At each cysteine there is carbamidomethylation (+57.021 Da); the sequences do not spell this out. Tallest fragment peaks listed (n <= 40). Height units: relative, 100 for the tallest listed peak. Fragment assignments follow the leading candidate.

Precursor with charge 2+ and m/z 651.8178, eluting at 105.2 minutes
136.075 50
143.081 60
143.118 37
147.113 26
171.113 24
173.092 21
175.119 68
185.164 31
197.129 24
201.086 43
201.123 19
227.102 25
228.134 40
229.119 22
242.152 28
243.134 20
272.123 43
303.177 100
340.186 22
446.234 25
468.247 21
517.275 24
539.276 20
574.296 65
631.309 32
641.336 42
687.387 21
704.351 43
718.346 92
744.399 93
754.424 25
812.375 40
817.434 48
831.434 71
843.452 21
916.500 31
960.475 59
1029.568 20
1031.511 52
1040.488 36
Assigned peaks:
175.119 → y1 +R
446.234 → y4 +AAE
517.275 → y5 +A
631.309 → y6 +N
718.346 → y7 +S
831.434 → y8 +L
960.475 → y9 +E
1031.511 → y10 +A
143.081 → b2 +AA
272.123 → b3 +E
Peptide: AAEAELSNAAAER
Reliability: 0.99
Formula: C52H87N17O22
Theoretical neutral mass: 1301.6212 Da
Mass error: -0.1 ppm
Species: Cupriavidus metallidurans
Cleavage: one end was not made by the enzyme

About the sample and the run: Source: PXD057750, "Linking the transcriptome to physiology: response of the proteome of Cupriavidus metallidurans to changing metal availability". Organism of origin: Cupriavidus metallidurans CH34. Sample conditions: medium: Tris-buffered mineral salt medium with sodium gluconate. Digestion was done with trypsin. Spectra were recorded on Orbitrap Exploris 480 using HCD fragmentation.